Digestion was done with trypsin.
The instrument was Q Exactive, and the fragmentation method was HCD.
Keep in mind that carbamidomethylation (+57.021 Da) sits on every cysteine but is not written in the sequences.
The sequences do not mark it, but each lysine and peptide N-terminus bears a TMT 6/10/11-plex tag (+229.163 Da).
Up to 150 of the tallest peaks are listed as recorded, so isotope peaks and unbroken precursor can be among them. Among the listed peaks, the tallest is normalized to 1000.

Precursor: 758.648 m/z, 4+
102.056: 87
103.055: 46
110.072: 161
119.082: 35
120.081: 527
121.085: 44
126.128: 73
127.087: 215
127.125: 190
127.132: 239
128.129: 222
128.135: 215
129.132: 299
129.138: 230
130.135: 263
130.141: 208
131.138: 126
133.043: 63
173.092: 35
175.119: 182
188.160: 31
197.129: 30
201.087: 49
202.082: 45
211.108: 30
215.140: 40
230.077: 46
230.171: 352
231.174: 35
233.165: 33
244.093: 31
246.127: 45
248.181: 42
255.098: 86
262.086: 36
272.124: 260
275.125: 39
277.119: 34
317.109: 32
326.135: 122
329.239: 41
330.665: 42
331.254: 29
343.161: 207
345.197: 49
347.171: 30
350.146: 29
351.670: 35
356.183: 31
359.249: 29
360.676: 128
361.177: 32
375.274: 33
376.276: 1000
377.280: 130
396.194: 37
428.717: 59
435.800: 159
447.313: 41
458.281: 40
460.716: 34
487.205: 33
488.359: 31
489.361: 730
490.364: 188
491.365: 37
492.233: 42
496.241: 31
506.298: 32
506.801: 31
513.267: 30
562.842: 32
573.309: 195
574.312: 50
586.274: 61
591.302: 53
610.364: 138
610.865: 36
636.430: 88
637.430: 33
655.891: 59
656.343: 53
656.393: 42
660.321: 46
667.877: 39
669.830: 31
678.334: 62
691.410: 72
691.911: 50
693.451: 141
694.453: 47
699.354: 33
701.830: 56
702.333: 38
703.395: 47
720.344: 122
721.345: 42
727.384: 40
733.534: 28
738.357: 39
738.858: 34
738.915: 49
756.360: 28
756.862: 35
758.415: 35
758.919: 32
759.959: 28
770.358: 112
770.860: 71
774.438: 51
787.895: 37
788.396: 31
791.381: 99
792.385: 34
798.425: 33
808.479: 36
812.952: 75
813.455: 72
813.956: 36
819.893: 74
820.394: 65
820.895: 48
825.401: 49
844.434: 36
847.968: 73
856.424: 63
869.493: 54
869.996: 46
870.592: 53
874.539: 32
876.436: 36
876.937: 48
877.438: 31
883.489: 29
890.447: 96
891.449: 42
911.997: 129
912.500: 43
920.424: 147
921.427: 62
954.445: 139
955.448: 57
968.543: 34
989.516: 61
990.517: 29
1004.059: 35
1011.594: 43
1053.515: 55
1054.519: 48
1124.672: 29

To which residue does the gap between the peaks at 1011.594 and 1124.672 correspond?
Between the peaks lies a gap of 113.078, matching leucine or isoleucine (L/I), for which the residue mass is 113.084.

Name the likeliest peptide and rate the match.
VEDM(ox)AELTCLNEASVLHNLKDR [0.99]

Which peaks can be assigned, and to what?
imm. E at 102.056, imm. H at 110.072, reporter ion at 126.128, reporter ion at 127.125, reporter ion at 127.132, reporter ion at 128.129, reporter ion at 128.135, reporter ion at 129.132, reporter ion at 129.138, reporter ion at 130.135, reporter ion at 130.141, reporter ion at 131.138, imm. C(cam) at 133.043, y1 at 175.119, intact tag at 230.171, intact tag M+1 at 231.174, b1 at 329.239, b2 at 458.281, y6++ at 506.298, y6++ M+1 at 506.801, y7++ at 562.842, b3 at 573.309, b3 M+1 at 574.312, y9++ at 655.891, b4-CH4SO at 656.343, y9++ M+1 at 656.393, y10++ at 691.410, y10++ M+1 at 691.911, b4 at 720.344, b4 M+1 at 721.345, b5-CH4SO at 727.384, b5 at 791.381, b5 M+1 at 792.385, y12++ at 812.952, y12++ M+1 at 813.455, y12++ M+2 at 813.956, b6-CH4SO at 856.424, y13++ at 869.493, y13++ M+1 at 869.996, y5 at 874.539, b6 at 920.424, b6 M+1 at 921.427, y6 at 1011.594, y7 at 1124.672

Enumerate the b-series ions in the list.
b1, b2, b3, b4, b5 and b6.

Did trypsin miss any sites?
n = 1; after K20.